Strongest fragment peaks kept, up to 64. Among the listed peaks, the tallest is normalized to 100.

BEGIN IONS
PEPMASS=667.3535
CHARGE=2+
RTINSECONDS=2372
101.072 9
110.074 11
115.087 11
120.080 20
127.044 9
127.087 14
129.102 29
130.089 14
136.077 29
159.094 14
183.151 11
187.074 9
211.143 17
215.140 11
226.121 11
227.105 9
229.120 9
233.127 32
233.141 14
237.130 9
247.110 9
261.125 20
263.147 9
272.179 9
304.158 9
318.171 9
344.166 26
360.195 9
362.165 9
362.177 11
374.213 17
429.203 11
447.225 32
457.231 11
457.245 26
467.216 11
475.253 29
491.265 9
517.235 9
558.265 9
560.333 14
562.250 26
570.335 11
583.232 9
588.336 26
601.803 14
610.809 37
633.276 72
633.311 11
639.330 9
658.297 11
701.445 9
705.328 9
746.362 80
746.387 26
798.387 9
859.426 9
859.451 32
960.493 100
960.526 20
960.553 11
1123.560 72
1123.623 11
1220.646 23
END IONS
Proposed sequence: LPYTLLADEGNK
Estimated probability: 0.99
Other contenders: none
Chemical formula: C60H96N14O20; Calculated mass: 1332.6925 Da; Share of listed intensity explained: 58%; Cleavages seen: 9 of 11; Precursor neutral mass: 1332.692 Da
Fragment matches: 318.171 (y3) | 447.225 (y4) | 562.250 (y5) | 633.276 (y6) | 746.362 (y7) | 859.451 (y8) | 960.493 (y9) | 1123.560 (y10) | 610.809 (y11²⁺) | 211.143 (b2) | 374.213 (b3) | 475.253 (b4) | 588.336 (b5) | 129.102 (y1-H2O) | 130.089 (y1-NH3) | 429.203 (y4-H2O) | 601.803 (y11-H2O²⁺) | 457.245 (b4-H2O) | 570.335 (b5-H2O) | 183.151 (a2) | 215.140 (int(TL)) | 136.077 (imm Y)

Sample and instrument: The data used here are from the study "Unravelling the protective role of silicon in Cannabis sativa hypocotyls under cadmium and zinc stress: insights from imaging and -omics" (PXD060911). Taxonomy: Cannabis sativa. The study asks how cadmium and zinc stress affect bast fibre formation in young hemp hypocotyls, and whether silicon protects against them. Plants were grown as control, silicon alone, cadmium, cadmium plus silicon, zinc, and zinc plus silicon, with 4 biological replicates each. Hypocotyl cell wall proteins were extracted in fractions and analysed by proteomics alongside microscopy. Sample details: material: hypocotyl; treatment: cadmium + silicon. Proteins were subjected to digestion with trypsin. For these measurements the instrument was TripleTOF 6600 and fragmentation was done by CID.